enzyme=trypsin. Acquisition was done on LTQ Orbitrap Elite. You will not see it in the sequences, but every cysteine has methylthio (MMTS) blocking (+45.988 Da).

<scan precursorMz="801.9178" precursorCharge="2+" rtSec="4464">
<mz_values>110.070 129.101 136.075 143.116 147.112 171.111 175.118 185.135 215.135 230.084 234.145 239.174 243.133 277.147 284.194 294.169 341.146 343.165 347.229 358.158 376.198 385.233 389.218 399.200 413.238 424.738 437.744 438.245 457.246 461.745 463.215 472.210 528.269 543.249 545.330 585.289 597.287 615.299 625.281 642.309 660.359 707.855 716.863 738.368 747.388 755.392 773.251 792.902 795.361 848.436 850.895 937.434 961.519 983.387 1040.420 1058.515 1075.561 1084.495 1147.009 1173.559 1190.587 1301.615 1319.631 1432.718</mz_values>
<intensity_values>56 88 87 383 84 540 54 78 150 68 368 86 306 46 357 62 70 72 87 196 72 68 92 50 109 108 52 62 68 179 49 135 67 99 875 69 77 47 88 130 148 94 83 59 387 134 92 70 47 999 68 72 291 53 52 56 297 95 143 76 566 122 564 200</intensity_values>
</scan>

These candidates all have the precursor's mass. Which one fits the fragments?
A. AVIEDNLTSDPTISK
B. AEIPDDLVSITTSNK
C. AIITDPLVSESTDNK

Best fit: A
How many b and y ions does each candidate match? 19 for A, 1 for B and 1 for C.

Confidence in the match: 99%
Peak annotations: 129.101: y1-18; 143.116: a2; 147.112: y1; 171.111: b2; 234.145: y2; 243.133: internal IE; 284.194: b3; 347.229: y3; 358.158: internal IED; 413.238: b4; 528.269: b5; 545.330: y5; 625.281: b6-17; 642.309: b6; 660.359: y6; 707.855: y13-18(2+); 716.863: y13(2+); 738.368: b7-17; 747.388: y7; 755.392: b7; 792.902: prec-18(2+); 848.436: y8; 961.519: y9; 1075.561: y10; 1173.559: y11-17; 1190.587: y11; 1301.615: y12-18; 1319.631: y12; 1432.718: y13